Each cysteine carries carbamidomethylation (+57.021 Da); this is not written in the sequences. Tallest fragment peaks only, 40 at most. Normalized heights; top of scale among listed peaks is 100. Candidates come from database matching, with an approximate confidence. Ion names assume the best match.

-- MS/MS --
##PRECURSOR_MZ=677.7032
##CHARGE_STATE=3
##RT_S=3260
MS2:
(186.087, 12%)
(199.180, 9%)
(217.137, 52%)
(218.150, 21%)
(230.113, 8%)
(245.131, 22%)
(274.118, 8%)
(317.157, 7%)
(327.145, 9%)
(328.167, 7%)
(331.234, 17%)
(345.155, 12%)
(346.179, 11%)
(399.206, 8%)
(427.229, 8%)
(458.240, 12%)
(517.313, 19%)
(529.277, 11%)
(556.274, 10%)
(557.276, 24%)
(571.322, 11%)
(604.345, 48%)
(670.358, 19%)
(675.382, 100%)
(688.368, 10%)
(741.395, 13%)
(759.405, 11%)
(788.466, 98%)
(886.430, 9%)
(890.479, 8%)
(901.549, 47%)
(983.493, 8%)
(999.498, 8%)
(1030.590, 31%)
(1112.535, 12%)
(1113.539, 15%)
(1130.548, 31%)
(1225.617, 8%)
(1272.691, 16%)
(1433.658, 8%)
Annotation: 218.150 = y2, 331.234 = y3, 517.313 = y4, 604.345 = y5, 675.382 = y6, 788.466 = y7, 901.549 = y8, 1030.590 = y9, 1272.691 = y12, 245.131 = b2, 346.179 = b3, 688.368 = b7, 759.405 = b8, 1130.548 = b12, 328.167 = b3-H2O, 399.206 = b4-H2O, 557.276 = b6-H2O, 670.358 = b7-H2O, 741.395 = b8-H2O, 983.493 = b11-H2O, 1112.535 = b12-H2O, 1225.617 = b13-H2O, 217.137 = a2, 186.087 = int(GQ), 230.113 = int(TAG), 274.118 = int(SW), 327.145 = int(ASW-H2O), 345.155 = int(ASW), 458.240 = int(LASW), 1113.539 = b12-H2O M+1
Likeliest peptide: MLTAGTLAGGQELLASWLAK - firm, 99%
PTMs: none
Chemical formula: C91H151N23O27S
Theoretical neutral mass: 2030.0870 Da
Backbone bonds with an ion: 12 of 19
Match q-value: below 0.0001
Protein match: Integral membrane protein (CTHT_0071310, G0SFL8)
Organism: Chaetomium thermophilum

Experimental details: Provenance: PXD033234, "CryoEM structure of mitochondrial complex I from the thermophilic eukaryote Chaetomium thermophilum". Organism: Thermochaetoides thermophila. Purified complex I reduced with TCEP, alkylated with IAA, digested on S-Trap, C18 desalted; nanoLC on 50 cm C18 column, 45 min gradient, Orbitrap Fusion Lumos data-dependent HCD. Conditions of this sample: material: purified mitochondrial complex I. The protease used was trypsin. Spectra from Orbitrap Fusion Lumos, fragmentation method HCD.